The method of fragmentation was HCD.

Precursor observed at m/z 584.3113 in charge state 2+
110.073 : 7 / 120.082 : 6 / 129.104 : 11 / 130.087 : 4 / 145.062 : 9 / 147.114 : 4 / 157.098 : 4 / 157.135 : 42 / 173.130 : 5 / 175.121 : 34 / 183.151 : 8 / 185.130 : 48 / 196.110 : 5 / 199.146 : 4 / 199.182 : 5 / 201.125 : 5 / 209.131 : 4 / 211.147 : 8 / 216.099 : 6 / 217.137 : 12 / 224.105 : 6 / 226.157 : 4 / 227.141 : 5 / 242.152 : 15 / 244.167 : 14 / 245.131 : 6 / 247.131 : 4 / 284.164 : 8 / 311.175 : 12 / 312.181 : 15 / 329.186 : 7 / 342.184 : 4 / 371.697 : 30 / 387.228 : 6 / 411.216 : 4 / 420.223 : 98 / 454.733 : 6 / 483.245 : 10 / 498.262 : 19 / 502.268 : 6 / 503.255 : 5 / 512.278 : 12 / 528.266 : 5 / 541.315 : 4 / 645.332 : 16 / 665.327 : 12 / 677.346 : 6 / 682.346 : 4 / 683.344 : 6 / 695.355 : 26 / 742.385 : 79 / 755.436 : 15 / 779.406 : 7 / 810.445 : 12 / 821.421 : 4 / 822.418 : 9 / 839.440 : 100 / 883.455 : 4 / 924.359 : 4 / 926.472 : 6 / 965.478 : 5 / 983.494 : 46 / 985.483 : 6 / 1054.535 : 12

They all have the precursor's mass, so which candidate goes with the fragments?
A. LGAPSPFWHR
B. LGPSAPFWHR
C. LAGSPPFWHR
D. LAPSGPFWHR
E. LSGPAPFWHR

C, peptide LAGSPPFWHR. How many b and y ions match? 9 for A, 7 for B, 14 for C, 9 for D and 8 for E.

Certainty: very high
Annotation: [(110.07, "immonium H"), (120.08, "immonium F"), (145.06, "internal GS"), (157.14, "a2"), (175.12, "y1"), (185.13, "b2"), (216.10, "internal AGS"), (217.14, "internal PF-CO"), (242.15, "b3"), (245.13, "internal PF"), (311.18, "b4-H2O"), (312.18, "y2"), (329.19, "b4"), (342.18, "internal PPF"), (371.70, "y5++"), (420.22, "y6++"), (454.73, "y7-H2O++"), (483.25, "y8-H2O++"), (498.26, "y3"), (528.27, "internal PPFW"), (645.33, "y4"), (665.33, "internal PPFWH"), (742.39, "y5"), (822.42, "y6-NH3"), (839.44, "y6"), (926.47, "y7"), (965.48, "y8-H2O"), (983.49, "y8"), (1054.54, "y9")]